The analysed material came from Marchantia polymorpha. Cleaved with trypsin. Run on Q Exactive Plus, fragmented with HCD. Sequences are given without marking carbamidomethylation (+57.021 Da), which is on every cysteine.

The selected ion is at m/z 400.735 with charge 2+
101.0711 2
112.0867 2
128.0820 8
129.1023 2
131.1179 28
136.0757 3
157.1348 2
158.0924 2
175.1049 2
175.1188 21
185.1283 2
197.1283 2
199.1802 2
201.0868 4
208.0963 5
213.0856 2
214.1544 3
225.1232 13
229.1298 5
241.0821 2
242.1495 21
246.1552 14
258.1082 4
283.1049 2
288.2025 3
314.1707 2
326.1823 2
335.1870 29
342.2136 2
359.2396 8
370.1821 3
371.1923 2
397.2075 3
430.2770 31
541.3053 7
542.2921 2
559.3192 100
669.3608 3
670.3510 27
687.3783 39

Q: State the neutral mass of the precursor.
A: Take the m/z, subtract 1.00728, multiply what remains by 2, and you get 799.455 Da.

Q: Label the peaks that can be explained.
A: 175.12 y1 +R, 246.16 y2 +A, 359.24 y3 +I, 430.28 y4 +A, 559.32 y5 +E, 687.38 y6 +Q, 242.15 b2 +IQ, 371.19 b3 +E, 158.09 y1-17, 229.13 y2-17, 342.21 y3-17, 541.31 y5-18, 542.29 y5-17, 669.36 y6-18, 670.35 y6-17, 335.19 y6-18(2+), 225.12 b2-17, 214.15 a2, 157.13 int. AI-28, 185.13 int. AI, 201.09 int. EA, 258.11 int. QE, 314.17 int. EAI, 101.07 imm Q, 112.09 imm R-17

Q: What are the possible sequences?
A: IQEAIAR (99%)

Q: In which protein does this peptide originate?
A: Uncharacterized protein (AXG93_3468s1000, A0A176WIN3), residues 354 to 360; number of other genes with the same peptide: 1.